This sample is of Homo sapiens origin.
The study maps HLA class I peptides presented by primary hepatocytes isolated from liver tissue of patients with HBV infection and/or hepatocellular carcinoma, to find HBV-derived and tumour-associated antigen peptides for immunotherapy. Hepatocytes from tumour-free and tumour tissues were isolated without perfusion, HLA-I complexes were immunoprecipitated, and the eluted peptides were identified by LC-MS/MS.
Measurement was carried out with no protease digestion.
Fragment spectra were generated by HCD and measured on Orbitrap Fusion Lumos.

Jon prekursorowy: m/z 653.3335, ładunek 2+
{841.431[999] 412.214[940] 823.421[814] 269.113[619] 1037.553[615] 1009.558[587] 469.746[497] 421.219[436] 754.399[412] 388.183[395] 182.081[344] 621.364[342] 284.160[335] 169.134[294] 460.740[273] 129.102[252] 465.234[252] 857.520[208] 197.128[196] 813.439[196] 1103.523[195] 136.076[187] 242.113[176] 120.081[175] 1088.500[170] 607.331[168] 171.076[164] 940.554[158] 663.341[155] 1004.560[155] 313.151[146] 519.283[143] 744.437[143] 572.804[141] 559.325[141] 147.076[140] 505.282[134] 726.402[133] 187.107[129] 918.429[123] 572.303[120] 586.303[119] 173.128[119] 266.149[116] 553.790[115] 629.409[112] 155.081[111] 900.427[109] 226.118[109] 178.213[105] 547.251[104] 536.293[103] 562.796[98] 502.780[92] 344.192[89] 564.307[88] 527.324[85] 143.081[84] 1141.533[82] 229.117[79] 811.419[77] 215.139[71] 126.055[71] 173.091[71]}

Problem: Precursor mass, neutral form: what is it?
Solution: Using (m/z − 1.00728) × 2, the mass is 1304.652 Da.

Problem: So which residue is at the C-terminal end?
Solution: Tyrosine (Y).

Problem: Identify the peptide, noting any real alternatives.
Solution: RLHEAFSPVSY (confident, 99%)

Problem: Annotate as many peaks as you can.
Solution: y1 (182.081); y2 (269.113); y4 (465.234); b4 (536.293); b5 (607.331); b6 (754.399); b7 (841.431); b7 2+ (421.219); b8 2+ (469.746); b9 (1037.553); b9 2+ (519.283); b10 2+ (562.796); b7-H2O (823.421); b7-H2O 2+ (412.214); b8-H2O 2+ (460.740); b10-H2O 2+ (553.790); a6 (726.402); a7 (813.439); a9 (1009.558); internal PV-CO (169.134); internal VS (187.107); internal PV (197.128); internal SPV-H2O (266.149); internal SPV (284.160); Imm-F (120.081); Imm-Y (136.076)